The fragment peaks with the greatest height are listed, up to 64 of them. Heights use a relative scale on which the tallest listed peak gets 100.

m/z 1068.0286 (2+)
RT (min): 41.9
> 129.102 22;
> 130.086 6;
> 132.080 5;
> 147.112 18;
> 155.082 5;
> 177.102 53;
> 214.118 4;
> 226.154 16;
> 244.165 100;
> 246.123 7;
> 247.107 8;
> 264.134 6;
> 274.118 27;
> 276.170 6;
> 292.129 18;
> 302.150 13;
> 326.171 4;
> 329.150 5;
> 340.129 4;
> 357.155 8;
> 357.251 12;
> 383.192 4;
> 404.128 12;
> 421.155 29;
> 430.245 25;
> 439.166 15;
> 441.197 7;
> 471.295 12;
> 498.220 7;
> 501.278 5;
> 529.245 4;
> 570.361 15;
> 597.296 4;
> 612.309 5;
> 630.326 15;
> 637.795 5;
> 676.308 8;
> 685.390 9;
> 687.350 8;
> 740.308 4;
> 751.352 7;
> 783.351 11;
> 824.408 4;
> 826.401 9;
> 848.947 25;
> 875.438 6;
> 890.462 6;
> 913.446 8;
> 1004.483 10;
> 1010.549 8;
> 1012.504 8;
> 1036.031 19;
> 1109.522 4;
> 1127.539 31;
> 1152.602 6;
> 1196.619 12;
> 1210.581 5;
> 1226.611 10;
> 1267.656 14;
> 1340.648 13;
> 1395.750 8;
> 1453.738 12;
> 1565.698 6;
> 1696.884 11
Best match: (+57.02)-FSM(+15.99)PGFKAEGPEVDVNLPK, probability 0.70
Precursor neutral mass: 2134.043 Da
Marked peaks: 147.112: y1, 244.165: y2, 357.251: y3, 471.295: y4, 570.361: y5, 685.390: y6, 1010.549: y9, 1196.619: y11, 1267.656: y12, 1395.750: y13, 1696.884: y16, 848.947: y16^2, 292.129: b2, 439.166: b3, 740.308: b6, 676.308: b12^2, 1565.698: b14, 783.351: b14^2, 129.102: y1-H2O, 130.086: y1-NH3, 226.154: y2-H2O, 274.118: b2-H2O, 421.155: b3-H2O, 529.245: b5-CH4SO, 875.438: b8-CH4SO, 1004.483: b9-CH4SO, 177.102: a1, 264.134: a2, 1036.031: precursor-CH4SO^2, 155.082: PG internal, 214.118: VN internal, 276.170: FK internal, 302.150: PGF internal, 326.171: PEV internal, 383.192: GPEV internal, 430.245: PGFK internal, 441.197: PEVD internal, 630.326: PGFKAE internal

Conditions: Taxon: Mus musculus. Sample conditions: material: keratinocytes; genotype: Cre-inducible TurboID-MAP3K1 transgenic. The protein sample was treated with trypsin for digestion. Instrument and fragmentation method: Orbitrap Eclipse, HCD.